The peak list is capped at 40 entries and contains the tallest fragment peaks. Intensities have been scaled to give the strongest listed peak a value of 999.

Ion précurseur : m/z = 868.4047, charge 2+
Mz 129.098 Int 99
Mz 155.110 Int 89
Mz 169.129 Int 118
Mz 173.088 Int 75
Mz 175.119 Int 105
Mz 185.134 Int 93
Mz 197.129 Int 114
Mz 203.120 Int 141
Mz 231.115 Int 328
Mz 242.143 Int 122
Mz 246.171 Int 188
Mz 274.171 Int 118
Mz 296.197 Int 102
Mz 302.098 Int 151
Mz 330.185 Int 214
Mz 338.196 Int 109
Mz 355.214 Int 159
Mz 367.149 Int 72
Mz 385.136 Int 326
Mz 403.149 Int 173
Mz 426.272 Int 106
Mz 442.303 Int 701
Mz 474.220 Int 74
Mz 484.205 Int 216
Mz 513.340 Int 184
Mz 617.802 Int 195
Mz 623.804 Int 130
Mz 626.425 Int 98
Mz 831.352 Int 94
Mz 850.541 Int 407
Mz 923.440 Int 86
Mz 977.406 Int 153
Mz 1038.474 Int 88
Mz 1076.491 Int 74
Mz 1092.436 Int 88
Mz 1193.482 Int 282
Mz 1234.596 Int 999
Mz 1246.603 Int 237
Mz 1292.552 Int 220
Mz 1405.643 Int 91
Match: N[+0.9840]GETVPVDEQFDKEK, probability 90%
PTMs: deamidation on N1
Molecular formula: C74H114N18O30
Calculated monoisotopic mass: 1734.7948 Da
Precursor mass error: +0.0 ppm
Share of listed intensity explained: 31%
Source protein: Kinesin-like protein (KIF5B, E1C3A1)
Measured neutral mass: 1734.795 Da
Stretches of unproven order: N1-E3, P6-V7, E9-K15
Interpreted peaks:
Mz 129.098 Int 99 unknown
Mz 155.110 Int 89 unknown
Mz 169.129 Int 118 unknown
Mz 173.088 Int 75 unknown
Mz 175.119 Int 105 unknown
Mz 185.134 Int 93 unknown
Mz 197.129 Int 114 unknown
Mz 203.120 Int 141 unknown
Mz 231.115 Int 328 unknown
Mz 242.143 Int 122 unknown
Mz 246.171 Int 188 unknown
Mz 274.171 Int 118 unknown
Mz 296.197 Int 102 int(VPV)
Mz 302.098 Int 151 b3
Mz 330.185 Int 214 unknown
Mz 338.196 Int 109 unknown
Mz 355.214 Int 159 unknown
Mz 367.149 Int 72 unknown
Mz 385.136 Int 326 b4-H2O
Mz 403.149 Int 173 b4
Mz 426.272 Int 106 unknown
Mz 442.303 Int 701 unknown
Mz 474.220 Int 74 unknown
Mz 484.205 Int 216 b5-H2O
Mz 513.340 Int 184 unknown
Mz 617.802 Int 195 y10^2
Mz 623.804 Int 130 unknown
Mz 626.425 Int 98 unknown
Mz 831.352 Int 94 unknown
Mz 850.541 Int 407 unknown
Mz 923.440 Int 86 y7
Mz 977.406 Int 153 unknown
Mz 1038.474 Int 88 y8
Mz 1076.491 Int 74 unknown
Mz 1092.436 Int 88 unknown
Mz 1193.482 Int 282 unknown
Mz 1234.596 Int 999 y10
Mz 1246.603 Int 237 unknown
Mz 1292.552 Int 220 unknown
Mz 1405.643 Int 91 unknown

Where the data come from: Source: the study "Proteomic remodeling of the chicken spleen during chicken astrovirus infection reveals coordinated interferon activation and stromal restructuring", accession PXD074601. Derived from Gallus gallus. Spleen homogenized in SDS buffer, FASP digestion with trypsin/LysC after TCEP reduction and MMTS alkylation; nanoAcquity UPLC RP-18 160 min gradient, Q Exactive, data-dependent top-12 MS/MS, label-free quantification. Sample details: strain: specific-pathogen-free White Leghorn; material: spleen; time: 4 days post-infection. The protein sample was treated with trypsin for digestion. Measurements were performed with Q Exactive as the instrument.